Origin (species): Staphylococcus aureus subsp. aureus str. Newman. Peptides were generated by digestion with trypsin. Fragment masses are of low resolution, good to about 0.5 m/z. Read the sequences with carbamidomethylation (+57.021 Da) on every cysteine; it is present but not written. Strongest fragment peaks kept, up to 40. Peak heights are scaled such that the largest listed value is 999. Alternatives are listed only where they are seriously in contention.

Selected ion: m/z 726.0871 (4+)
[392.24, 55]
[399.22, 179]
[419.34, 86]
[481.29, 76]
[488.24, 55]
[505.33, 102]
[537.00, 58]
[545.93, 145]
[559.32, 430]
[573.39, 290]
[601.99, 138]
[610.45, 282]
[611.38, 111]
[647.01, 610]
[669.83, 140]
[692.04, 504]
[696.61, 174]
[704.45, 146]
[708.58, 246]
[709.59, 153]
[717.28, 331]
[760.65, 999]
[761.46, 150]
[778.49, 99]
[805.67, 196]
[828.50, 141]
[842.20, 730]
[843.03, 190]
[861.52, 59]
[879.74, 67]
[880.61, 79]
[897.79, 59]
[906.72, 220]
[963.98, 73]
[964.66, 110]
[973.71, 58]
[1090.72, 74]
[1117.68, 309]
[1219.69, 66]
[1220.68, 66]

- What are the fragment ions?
  y9+ at 973.71, y11++ at 573.39, y12++ at 647.01, y13++ at 696.61, y15++ at 760.65, y16++ at 842.20, y17++ at 906.72, y18++ at 963.98, y23+++ at 828.50, y24+++ at 880.61, b3+ at 419.34, b7+ at 861.52, b9+ at 1090.72, b9++ at 545.93, b10+ at 1219.69, b10++ at 610.45, b11++ at 692.04, b14++ at 805.67, a6+ at 704.45

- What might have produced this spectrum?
  VYRPTDENDEYAGVFGDNGAENVNKK, 99%

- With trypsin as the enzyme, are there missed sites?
  Cleavage was missed after K25, for a total of 1.

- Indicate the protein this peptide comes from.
  Urease subunit beta (ureB, A6QJC9), residues 106 to 131.

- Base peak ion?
  Ion y15++ is the peak at m/z 760.65: the last 15 residues (AGVFGDNGAENVNKK), charge 2+.

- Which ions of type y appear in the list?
  y9, y11, y12, y13, y15, y16, y17, y18, y23 and y24.